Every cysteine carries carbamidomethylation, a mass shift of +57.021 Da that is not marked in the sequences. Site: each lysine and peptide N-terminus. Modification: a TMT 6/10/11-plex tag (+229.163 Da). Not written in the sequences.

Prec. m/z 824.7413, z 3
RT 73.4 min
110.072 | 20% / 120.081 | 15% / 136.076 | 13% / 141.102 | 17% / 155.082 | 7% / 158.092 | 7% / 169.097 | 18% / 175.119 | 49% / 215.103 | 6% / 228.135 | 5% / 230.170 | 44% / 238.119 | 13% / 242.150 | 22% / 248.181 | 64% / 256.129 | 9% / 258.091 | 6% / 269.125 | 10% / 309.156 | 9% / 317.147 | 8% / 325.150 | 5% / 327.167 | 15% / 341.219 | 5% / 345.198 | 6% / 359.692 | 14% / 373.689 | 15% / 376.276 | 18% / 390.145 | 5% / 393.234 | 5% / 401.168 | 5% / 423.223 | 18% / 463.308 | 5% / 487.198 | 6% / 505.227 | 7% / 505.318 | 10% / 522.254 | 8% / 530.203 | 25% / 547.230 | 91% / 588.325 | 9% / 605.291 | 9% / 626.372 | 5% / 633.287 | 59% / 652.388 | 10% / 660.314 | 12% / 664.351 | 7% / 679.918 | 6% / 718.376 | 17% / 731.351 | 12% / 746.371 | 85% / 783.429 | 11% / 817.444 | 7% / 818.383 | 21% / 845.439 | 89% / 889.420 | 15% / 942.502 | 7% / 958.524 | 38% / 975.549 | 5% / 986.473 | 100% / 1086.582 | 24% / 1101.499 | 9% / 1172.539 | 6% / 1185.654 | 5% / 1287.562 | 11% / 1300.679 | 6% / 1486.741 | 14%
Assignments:
ion	m/z
y1 +R	175.12
y4 +PCD	547.23
y5 +I	660.31
y6 +A	731.35
y7 +S	818.38
y8 +A	889.42
y9 +P	986.47
y10 +D	1101.50
y11 +A	1172.54
y12 +D	1287.56
b1 +D	345.20
b2 +C	505.23
b3 +Q	633.29
b4 +I	746.37
b5 +V	845.44
b6 +L	958.52
b7 +Q	1086.58
b8 +V	1185.65
b9 +D	1300.68
b11 +AD	1486.74
y1-17	158.09
y4-17	530.20
a3	605.29
a4	718.38
a5	817.44
PA-28 internal	141.10
PA internal	169.10
VD internal	215.10
QV internal	228.14
PAS-18 internal	238.12
QI internal	242.15
PAS internal	256.13
PC internal	258.09
PASA internal	327.17
QIV internal	341.22
VDAD internal	401.17
cleaved tag	230.17
Peptide call: DCQIVLQVDADPASAIPCDR
Confidence in the match: near certain
Modified residues: only the fixed ones | Formula: C100[13C]4H171N28[15N]O36S2 | Calculated monoisotopic mass: 2471.1987 Da | Error: +1.3 ppm | Matched intensity: 74% | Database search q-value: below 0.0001 | Precursor neutral mass: 2471.202 Da

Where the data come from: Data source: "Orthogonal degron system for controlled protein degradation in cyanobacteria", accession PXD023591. Sample species: Synechococcus elongatus PCC 7942 = FACHB-805. Sample conditions: strain: PCC 7942; method: TMT labelling, nanoLC-MS/MS Q Exactive HF-X, HCD DDA; mixed conditions: uninduced, 2 h induced, 4 h induced degron system (3 replicates each). Digestion was done with trypsin.